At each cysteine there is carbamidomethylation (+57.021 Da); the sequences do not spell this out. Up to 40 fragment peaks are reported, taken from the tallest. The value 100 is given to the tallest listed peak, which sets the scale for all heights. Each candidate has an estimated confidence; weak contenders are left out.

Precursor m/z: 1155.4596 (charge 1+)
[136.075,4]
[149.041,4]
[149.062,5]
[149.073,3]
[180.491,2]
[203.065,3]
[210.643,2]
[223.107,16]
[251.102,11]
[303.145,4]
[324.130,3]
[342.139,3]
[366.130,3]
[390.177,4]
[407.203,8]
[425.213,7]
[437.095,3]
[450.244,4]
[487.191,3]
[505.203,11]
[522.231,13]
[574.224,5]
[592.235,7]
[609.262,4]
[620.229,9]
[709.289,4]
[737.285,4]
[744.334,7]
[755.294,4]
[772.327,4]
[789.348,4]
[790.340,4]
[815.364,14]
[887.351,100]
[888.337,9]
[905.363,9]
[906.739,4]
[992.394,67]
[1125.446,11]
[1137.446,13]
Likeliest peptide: SYRDSYDSY 0.99
PTMs: none; Elemental formula: C50H66N12O20; Precursor mass error: +0.6 ppm; Share of listed intensity explained: 57%; Bond coverage: 6 of 8; Taxon: Homo sapiens; Measured neutral mass: 1154.452 Da
Marked peaks: immonium Y = 136.075, internal DS = 203.065, a2 = 223.107, b2 = 251.102, y3-18 = 366.130, b3 = 407.203, b4-17 = 505.203, b4 = 522.231, b5-17 = 592.235, b5 = 609.262, a6 = 744.334, b6-17 = 755.294, b6 = 772.327, b7 = 887.351, y7-17 = 888.337, y7 = 905.363, parent-18 = 1137.446

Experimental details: Organism(s): Homo sapiens. The samples were not digested with a protease. Recorded on Orbitrap Fusion Lumos.